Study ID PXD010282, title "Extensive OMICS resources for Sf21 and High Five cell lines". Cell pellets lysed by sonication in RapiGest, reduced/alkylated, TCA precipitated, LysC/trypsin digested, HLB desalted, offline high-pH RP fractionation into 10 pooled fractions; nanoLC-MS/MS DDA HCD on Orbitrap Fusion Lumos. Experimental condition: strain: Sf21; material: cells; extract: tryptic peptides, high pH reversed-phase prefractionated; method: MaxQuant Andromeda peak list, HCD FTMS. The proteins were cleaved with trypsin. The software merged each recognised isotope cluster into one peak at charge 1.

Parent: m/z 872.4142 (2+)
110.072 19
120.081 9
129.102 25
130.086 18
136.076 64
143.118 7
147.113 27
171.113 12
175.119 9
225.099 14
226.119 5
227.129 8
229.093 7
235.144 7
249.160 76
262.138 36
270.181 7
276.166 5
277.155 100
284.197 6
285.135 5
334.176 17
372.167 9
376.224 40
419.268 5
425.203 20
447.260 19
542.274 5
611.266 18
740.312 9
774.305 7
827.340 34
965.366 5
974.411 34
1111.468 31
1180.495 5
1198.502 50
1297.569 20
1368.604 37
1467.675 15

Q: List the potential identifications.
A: LYVAVSHFSEGEYDK
Probability: 0.99

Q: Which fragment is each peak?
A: 147.113 = y1, 262.138 = y2, 425.203 = y3, 611.266 = y5, 740.312 = y6, 827.340 = y7, 974.411 = y8, 1111.468 = y9, 1198.502 = y10, 1297.569 = y11, 1368.604 = y12, 1467.675 = y13, 277.155 = b2, 376.224 = b3, 447.260 = b4, 129.102 = y1-H2O, 130.086 = y1-NH3, 1180.495 = y10-H2O, 249.160 = a2, 419.268 = a4, 143.118 = internal-VA-CO, 171.113 = internal-VA, 225.099 = internal-SH, 270.181 = internal-VAV, 285.135 = internal-HF, 334.176 = internal-YVA, 372.167 = internal-SHF, 110.072 = immonium H, 120.081 = immonium F, 136.076 = immonium Y

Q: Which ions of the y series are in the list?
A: y1, y2, y3, y5, y6, y7, y8, y9, y10, y11, y12 and y13.

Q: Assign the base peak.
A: m/z 277.155 is due to b2, that is, the first 2 residues (LY), charge 1+.

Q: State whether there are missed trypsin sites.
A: Count: 0.